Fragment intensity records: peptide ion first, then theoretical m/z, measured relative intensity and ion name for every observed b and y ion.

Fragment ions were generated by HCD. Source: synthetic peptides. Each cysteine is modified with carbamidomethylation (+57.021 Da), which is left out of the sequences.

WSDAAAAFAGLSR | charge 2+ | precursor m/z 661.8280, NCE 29
175.119	5	y1
262.151	9	y2
274.119	21	b2
325.685	1	y6++
375.235	3	y3
389.146	27	b3
396.722	1	y8++
432.257	24	y4
460.183	16	b4
503.294	31	y5
531.220	14	b5
602.257	9	b6
650.362	58	y6
673.294	5	b7
721.399	81	y7
792.436	100	y8
820.362	3	b8
863.473	64	y9
891.400	1	b9
934.510	28	y10
1049.537	54	y11
1136.569	37	y12

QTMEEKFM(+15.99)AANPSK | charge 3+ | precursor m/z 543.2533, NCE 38
147.113	96	y1
230.114	9	b2
234.145	35	y2
331.198	100	y3
441.213	9	y8++
445.241	32	y4
505.260	17	y9++
516.278	30	y5
569.782	13	y10++
587.315	47	y6
699.823	11	y12++
734.350	17	y7
881.419	24	y8

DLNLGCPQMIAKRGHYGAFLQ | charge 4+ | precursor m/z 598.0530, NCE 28
147.076	100	y1
229.118	39	b2
260.160	15	y2
343.161	43	b3
456.245	9	b4
513.267	4	b5
572.972	8	y15+++
624.336	5	y11++
626.315	3	y16+++
645.322	4	y17+++
680.878	6	y12++
683.017	6	y18+++
710.684	5	b19+++
721.031	5	y19+++
746.398	7	y13++
749.387	3	b13++
858.954	36	y15++
967.480	30	y17++
991.988	3	b18++
1065.522	6	b19++

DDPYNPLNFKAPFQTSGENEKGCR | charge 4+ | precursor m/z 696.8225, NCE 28
175.119	7	y1
231.061	14	b2
260.637	1	y4++
328.114	9	b3
382.179	3	y6++
392.171	4	y3
446.701	1	y7++
475.211	2	y8++
491.177	3	b4
503.897	12	y13+++
518.727	4	y9++
520.266	3	y4
527.576	4	y14+++
569.251	7	y10++
570.274	3	y15+++
605.220	6	b5
619.297	4	y16+++
633.281	6	y11++
657.311	11	y17+++
695.006	6	y18+++
706.815	4	y12++
727.357	100	y19+++
755.341	33	y13++
760.364	2	b13++
763.352	3	y6
765.371	47	y20+++
790.860	20	y14++
819.725	18	y21+++
852.076	30	y22+++
854.907	6	y15++
928.441	6	y16++
949.416	3	y8
985.463	6	y17++
1036.448	2	y9
1042.005	2	y18++
1090.531	8	y19++
1137.495	3	y10

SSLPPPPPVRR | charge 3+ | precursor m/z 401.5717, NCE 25
175.071	5	b2
175.119	6	y1
264.174	1	y4++
288.155	2	b3
312.701	8	y5++
361.227	42	y6++
385.208	1	b4
409.753	72	y7++
458.280	100	y8++
514.822	7	y9++
527.341	2	y4
558.338	1	y10++
624.394	5	y5
721.447	12	y6
818.500	3	y7

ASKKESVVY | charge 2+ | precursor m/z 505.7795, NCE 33
159.076	15	b2
182.081	100	y1
281.150	49	y2
287.171	3	b3
365.708	14	b7++
380.218	2	y3
415.243	11	b8++
426.745	4	y7++
470.261	7	y8++
544.309	14	b5
631.341	12	b6
724.388	8	y6
730.409	72	b7
829.478	24	b8
852.483	6	y7
939.515	2	y8

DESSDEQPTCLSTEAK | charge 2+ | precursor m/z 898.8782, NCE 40
147.113	23	y1
218.150	35	y2
245.077	100	b2
332.109	31	b3
347.193	8	y3
419.141	12	b4
448.240	21	y4
534.168	9	b5
535.272	51	y5
648.356	13	y6
808.387	18	y7
909.435	12	y8
1006.487	70	y9

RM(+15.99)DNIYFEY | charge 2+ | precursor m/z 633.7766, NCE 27
182.081	35	y1
311.124	13	y2
323.652	4	b5++
405.184	10	b6++
419.171	4	b3
458.192	9	y3
478.718	4	b7++
533.214	7	b4
543.240	1	b8++
621.255	2	y4
646.298	65	b5
809.361	100	b6
956.429	67	b7
1085.472	32	b8

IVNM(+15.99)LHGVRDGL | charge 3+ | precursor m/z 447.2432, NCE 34
132.102	9	y1
189.123	2	y2
213.160	11	b2
304.150	1	y3
327.203	1	b3
377.204	51	y7++
433.746	15	y8++
460.251	15	y4
474.238	2	b4
507.263	12	y9++
559.320	10	y5
564.285	40	y10++
604.814	2	b11++
613.819	24	y11++
616.341	100	y6
753.400	87	y7
866.484	33	y8
1013.520	2	y9